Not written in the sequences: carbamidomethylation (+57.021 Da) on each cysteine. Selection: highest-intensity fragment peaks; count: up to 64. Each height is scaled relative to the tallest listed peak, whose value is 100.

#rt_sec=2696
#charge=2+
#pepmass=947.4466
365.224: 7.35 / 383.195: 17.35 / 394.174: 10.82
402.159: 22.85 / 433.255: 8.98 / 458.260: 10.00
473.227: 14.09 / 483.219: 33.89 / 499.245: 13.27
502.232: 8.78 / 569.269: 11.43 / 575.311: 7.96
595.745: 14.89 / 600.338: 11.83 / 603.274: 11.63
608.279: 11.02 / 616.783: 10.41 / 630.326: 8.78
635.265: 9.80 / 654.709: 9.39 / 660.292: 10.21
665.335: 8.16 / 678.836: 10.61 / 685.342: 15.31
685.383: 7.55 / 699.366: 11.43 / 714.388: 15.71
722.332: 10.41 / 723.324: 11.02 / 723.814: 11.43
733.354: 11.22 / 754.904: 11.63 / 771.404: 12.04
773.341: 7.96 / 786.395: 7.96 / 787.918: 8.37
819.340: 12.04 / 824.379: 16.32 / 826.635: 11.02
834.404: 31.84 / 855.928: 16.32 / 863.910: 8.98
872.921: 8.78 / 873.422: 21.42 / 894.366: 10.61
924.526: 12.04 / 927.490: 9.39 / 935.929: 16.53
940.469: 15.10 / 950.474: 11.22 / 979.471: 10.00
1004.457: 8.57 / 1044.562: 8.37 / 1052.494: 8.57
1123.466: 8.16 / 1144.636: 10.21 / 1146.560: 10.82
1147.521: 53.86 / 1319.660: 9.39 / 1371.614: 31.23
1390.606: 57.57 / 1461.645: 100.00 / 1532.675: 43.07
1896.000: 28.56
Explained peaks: y4 (433.255), y9 (834.404), b9 (773.341), b13 (1147.521), b16 +DGA (1390.606), b17 +A (1461.645), b18 +A (1532.675), b6-H2O (483.219)
ID: DGGVTAANSSSISDGAAALVM
Confidence in the match: good, 85%
Competing matches: none
Matched intensity: 33%
Bonds covered: 6 of 20
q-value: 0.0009
Protein match: Acetyl-CoA acetyltransferase (CCNA_00938, A0A0H3C4Z7)
Location: 241-261
Species: Caulobacter vibrioides
Measured neutral mass: 1892.879 Da
Specificity: one end was not made by the enzyme
Order not shown by the fragments: D1-S9, S10-I12, D14-A16, L19-M21

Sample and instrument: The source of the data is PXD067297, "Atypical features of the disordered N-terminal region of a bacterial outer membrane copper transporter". Sample: Caulobacter vibrioides NA1000. Proteolytic enzyme: trypsin. The experiment used timsTOF Pro as its mass spectrometer.